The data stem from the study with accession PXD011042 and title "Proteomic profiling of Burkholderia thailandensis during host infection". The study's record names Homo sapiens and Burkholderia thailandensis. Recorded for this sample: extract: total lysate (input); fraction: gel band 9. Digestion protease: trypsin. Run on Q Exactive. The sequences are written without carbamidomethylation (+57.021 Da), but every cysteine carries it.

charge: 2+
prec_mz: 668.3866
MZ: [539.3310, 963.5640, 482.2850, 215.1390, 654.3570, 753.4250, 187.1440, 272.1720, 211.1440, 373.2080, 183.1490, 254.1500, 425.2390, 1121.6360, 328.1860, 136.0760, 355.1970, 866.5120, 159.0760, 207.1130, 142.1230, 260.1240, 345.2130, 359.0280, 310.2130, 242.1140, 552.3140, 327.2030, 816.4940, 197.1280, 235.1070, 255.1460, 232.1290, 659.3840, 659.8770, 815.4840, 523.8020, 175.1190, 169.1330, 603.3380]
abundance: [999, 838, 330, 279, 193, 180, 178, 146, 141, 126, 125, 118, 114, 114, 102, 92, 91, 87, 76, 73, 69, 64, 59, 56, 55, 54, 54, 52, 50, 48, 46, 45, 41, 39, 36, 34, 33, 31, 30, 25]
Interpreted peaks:
y1 +R: 175.1190
y2 +P: 272.1720
y5 +PAV: 539.3310
y6 +D: 654.3570
y7 +V: 753.4250
y8 +L: 866.5120
y9 +P: 963.5640
y9²⁺: 482.2850
y11 +GT: 1121.6360
b2 +LT: 215.1390
b4 +GT: 373.2080
y2-NH3: 255.1460
y10-H2O²⁺: 523.8020
y11-H2O²⁺: 552.3140
b2-H2O: 197.1280
b3-H2O: 254.1500
b4-H2O: 355.1970
a2: 187.1440
a4: 345.2130
p-H2O²⁺: 659.3840
p-NH3²⁺: 659.8770
int TG: 159.0760
int PL-CO: 183.1490
int PL: 211.1440
int TGT-H2O: 242.1140
int TGT: 260.1240
int PLV: 310.2130
int LVD: 328.1860
int PLVD: 425.2390
Candidate sequences:
#1 LTGTPLVDPAVPR - 0.99
Chemical formula: C60H102N16O18; Theoretical neutral mass: 1334.7558 Da; Precursor error: +2.1 ppm; Explained intensity: 89%; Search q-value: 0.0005; Protein match: MEKHLA domain protein (C7S16_1071, A0AAW9D0T4)